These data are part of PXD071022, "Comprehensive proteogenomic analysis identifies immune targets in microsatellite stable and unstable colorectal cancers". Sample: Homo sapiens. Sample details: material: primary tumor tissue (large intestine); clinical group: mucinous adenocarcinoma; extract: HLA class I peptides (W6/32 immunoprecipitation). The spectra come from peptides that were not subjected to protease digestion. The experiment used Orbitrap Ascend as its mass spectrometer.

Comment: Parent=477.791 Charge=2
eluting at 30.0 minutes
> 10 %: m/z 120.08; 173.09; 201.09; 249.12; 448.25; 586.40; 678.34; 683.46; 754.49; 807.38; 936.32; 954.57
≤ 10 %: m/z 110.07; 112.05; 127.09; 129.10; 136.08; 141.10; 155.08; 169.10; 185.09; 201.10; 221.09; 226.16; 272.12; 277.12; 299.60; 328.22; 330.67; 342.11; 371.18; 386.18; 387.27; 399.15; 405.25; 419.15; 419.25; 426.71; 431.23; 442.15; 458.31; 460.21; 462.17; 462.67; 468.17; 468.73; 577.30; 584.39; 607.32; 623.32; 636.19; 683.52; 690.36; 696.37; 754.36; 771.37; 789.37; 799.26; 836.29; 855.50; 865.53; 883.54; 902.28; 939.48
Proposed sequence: AEAPKARLV (confidence 0.99)
From protein: CXADR-like membrane protein (CLMP, Q9H6B4) | Residues: 277-285 | Protein's organism: Homo sapiens | Neutral mass: 953.567 Da | Stretches of unproven order: R7-L8
Marked peaks: y6 683.46; precursor 954.57; y7 754.49; a2 173.09; b2 201.09; y5 586.40; y4 458.31; y8 883.54; y8-H2O 865.53; b3 272.12; b8++ 419.25; y3 387.27